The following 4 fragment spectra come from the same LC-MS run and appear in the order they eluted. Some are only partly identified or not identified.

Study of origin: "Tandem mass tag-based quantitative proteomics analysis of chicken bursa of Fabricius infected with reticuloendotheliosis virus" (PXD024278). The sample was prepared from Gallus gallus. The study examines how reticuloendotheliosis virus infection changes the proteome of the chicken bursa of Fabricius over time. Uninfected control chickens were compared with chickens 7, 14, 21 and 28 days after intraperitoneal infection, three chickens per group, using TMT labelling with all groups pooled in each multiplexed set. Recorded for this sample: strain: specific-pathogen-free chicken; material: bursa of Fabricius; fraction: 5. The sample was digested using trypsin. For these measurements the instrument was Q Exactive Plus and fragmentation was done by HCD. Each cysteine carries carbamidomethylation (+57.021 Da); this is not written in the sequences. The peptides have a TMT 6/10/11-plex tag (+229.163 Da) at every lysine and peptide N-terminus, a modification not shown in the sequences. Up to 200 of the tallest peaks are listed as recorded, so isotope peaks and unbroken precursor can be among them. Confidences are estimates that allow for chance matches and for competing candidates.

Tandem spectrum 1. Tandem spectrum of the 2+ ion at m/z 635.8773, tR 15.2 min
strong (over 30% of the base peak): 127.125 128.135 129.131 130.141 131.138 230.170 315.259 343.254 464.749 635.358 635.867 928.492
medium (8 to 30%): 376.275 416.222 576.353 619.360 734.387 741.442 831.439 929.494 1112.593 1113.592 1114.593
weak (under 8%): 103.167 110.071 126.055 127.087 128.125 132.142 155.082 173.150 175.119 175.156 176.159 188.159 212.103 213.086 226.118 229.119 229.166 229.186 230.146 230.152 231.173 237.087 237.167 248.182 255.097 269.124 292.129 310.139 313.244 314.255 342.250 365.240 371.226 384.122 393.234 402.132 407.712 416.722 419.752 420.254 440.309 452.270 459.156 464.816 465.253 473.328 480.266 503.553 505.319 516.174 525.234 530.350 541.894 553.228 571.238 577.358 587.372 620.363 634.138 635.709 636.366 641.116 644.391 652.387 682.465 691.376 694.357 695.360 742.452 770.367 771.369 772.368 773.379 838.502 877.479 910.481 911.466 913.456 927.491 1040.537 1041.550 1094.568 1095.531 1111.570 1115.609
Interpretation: IPPDNEK, probable, 85%
Ions assigned: tag reporter = 127.125, tag reporter = 128.125, tag reporter = 128.135, tag reporter = 129.131, tag reporter = 130.141, tag reporter = 131.138, tag reporter 13C = 132.142, PD internal = 213.086, whole tag = 230.170, whole tag 13C = 231.173, PPD internal = 310.139, a1 = 315.259, b1 = 343.254, y1 = 376.275, y5-NH3++ = 407.712, y5++ = 416.222, y5++ 13C = 416.722, b2 = 440.309, y6++ = 464.749, y6++ 13C = 465.253, y2 = 505.319, PPDNE internal = 553.228, y3 = 619.360, y3 13C = 620.363, b4 = 652.387, y4 = 734.387, y5 = 831.439, y6-H2O = 910.481, y6-NH3 = 911.466, y6 = 928.492, y6 13C = 929.494
Apparently also in the isolation window: YSVDAEK/2 at m/z 635.36, with b2 = 480.266, y3 = 576.353, y4 = 691.376, b4 = 694.357, y6 = 877.479

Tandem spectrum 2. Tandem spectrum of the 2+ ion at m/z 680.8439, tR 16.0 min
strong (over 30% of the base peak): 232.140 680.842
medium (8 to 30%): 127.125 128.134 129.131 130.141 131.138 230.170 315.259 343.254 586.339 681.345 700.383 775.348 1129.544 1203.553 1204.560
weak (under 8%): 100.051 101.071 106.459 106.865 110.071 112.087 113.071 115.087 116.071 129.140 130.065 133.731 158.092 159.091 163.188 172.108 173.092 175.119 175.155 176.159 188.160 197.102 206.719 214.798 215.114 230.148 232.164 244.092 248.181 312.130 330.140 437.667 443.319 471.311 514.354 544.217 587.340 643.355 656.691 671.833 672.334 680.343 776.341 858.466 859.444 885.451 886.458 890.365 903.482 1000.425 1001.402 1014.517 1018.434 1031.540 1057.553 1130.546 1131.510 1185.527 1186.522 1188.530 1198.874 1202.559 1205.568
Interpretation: not identified

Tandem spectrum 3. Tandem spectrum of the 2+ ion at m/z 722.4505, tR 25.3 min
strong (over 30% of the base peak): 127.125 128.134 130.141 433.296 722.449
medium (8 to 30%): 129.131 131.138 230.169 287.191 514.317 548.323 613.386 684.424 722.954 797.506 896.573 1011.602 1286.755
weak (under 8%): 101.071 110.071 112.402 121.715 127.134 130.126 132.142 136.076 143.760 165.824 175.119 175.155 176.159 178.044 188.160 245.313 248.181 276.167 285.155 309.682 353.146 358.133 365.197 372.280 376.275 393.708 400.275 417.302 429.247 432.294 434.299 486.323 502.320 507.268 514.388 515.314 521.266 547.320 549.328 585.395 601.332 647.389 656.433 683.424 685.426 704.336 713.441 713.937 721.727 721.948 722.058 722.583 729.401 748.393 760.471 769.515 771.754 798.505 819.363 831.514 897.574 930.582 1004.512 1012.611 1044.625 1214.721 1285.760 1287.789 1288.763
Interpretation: GINVGIGEVK, uncertain, 55%
Ions assigned: tag reporter = 127.125, tag reporter = 127.134, tag reporter = 128.134, tag reporter = 129.131, tag reporter = 130.141, tag reporter = 131.138, tag reporter 13C = 132.142, whole tag = 230.169, b1 = 287.191, a2 = 372.280, y1 = 376.275, b2 = 400.275, a3 = 486.323, b3 = 514.317, a4 = 585.395, b4 = 613.386, precursor-H2O++ = 713.441, precursor-H2O++ 13C = 713.937, precursor++ = 722.449, precursor++ 13C = 722.954, y6 = 831.514, y7 = 930.582, y8 = 1044.625

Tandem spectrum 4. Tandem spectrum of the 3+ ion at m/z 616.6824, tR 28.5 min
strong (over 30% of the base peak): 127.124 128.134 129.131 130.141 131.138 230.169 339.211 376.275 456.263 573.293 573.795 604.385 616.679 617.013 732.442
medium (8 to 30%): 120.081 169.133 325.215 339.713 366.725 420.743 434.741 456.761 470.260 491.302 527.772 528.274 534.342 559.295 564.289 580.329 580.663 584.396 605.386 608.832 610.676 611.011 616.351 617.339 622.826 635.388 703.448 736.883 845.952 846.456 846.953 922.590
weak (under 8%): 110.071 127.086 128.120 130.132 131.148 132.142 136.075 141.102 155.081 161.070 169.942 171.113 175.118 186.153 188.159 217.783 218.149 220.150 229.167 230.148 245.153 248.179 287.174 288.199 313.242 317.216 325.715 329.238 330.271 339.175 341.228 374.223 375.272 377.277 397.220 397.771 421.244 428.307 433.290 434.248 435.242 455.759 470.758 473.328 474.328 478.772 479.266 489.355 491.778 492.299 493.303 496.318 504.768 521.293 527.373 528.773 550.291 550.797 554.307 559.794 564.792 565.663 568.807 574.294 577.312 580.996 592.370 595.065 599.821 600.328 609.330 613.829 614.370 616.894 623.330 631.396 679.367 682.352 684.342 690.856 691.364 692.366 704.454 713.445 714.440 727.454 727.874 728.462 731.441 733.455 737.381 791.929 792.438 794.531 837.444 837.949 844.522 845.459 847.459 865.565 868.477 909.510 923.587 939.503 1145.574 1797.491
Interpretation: no confident match